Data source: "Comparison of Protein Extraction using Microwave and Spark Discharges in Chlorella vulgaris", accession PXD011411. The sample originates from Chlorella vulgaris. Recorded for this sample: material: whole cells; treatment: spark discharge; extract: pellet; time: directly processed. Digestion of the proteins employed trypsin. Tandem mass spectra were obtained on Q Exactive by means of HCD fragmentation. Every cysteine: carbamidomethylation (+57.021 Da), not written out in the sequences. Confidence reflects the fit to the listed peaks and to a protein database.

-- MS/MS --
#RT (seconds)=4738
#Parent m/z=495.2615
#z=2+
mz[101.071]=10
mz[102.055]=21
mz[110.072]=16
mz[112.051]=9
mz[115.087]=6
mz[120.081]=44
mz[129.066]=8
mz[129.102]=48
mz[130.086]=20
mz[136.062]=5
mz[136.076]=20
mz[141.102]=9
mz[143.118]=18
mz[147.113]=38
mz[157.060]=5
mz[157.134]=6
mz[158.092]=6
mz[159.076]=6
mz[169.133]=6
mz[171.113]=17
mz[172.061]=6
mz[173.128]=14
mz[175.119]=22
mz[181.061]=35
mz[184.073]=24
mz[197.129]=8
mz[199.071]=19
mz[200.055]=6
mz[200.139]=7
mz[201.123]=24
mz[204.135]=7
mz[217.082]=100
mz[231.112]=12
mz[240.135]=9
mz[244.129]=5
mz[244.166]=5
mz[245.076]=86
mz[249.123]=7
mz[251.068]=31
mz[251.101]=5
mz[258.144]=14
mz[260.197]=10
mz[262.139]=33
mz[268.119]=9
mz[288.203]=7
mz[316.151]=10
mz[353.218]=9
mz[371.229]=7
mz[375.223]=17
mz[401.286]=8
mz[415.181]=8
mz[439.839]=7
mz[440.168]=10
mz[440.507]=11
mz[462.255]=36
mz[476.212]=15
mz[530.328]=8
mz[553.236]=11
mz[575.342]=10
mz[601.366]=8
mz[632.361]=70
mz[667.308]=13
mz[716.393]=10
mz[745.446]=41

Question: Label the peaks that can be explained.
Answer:
* 147.113 = y1 +K
* 262.139 = y2 +D
* 375.223 = y3 +L
* 462.255 = y4 +S
* 575.342 = y5 +I
* 632.361 = y6 +G
* 745.446 = y7 +L
* 245.076 = b2 +DE
* 415.181 = b4 +LG
* 129.102 = y1-H2O
* 130.086 = y1-NH3
* 244.129 = y2-H2O
* 217.082 = a2
* 143.118 = int(LG-CO)
* 171.113 = int(LG)
* 173.128 = int(IS-CO)
* 201.123 = int(IS)
* 240.135 = int(GIS-H2O)
* 258.144 = int(GIS)
* 316.151 = int(SLD)
* 371.229 = int(LGIS)
* 102.055 = imm E

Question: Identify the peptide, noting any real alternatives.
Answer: {"DELGISLDK": 0.99}

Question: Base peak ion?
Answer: The ion a2 gives the peak at m/z 217.082; it corresponds to the first 2 residues (DE), charge 1+, minus CO.

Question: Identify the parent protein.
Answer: Uncharacterized protein (D9Q98_004164, A0A9D4TRI4), residues 343 to 351.

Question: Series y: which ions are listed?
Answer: y1, y2, y3, y4, y5, y6 and y7.

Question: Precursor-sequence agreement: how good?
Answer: Expected m/z 495.2611; deviation +0.8 ppm.